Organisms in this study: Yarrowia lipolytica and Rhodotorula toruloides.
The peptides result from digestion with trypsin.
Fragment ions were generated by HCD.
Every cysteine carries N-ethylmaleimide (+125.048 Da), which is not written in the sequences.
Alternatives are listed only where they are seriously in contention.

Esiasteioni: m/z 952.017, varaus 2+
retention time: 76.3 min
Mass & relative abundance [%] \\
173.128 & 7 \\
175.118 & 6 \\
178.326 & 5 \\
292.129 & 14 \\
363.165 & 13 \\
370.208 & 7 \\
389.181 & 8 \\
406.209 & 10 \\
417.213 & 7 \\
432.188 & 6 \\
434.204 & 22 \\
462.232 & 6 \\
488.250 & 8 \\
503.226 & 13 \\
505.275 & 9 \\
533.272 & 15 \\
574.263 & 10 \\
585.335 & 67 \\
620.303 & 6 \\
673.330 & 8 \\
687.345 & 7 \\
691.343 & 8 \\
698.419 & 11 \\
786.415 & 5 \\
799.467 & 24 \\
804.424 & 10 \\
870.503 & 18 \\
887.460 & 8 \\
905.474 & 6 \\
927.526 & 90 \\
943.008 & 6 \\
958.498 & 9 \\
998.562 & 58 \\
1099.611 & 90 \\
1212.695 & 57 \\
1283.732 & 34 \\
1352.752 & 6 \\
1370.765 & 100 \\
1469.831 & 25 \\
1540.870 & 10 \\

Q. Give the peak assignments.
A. {"175.118": "y1", "585.335": "y5", "698.419": "y6", "799.467": "y7", "870.503": "y8", "927.526": "y9", "998.562": "y10", "1099.611": "y11", "1212.695": "y12", "1283.732": "y13", "1370.765": "y14", "1469.831": "y15", "1540.870": "y16", "292.129": "b3", "363.165": "b4", "434.204": "b5", "533.272": "b6", "620.303": "b7", "691.343": "b8", "804.424": "b9", "905.474": "b10", "1352.752": "y14-H2O", "673.330": "b8-H2O", "786.415": "b9-H2O", "887.460": "b10-H2O", "958.498": "b11-H2O", "406.209": "a5", "505.275": "a6", "943.008": "prec-H2O^2+"}

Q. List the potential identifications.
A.
1. AYGAAVSALTAGATIPLAER (confidence 99%)

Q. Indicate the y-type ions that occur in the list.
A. y1, y5, y6, y7, y8, y9, y10, y11, y12, y13, y14, y15 and y16.

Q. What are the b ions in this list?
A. b3, b4, b5, b6, b7, b8, b9 and b10.

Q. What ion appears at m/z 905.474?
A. The annotation at m/z 905.474 is b10, which stands for the first 10 residues (AYGAAVSALT), charge 1+.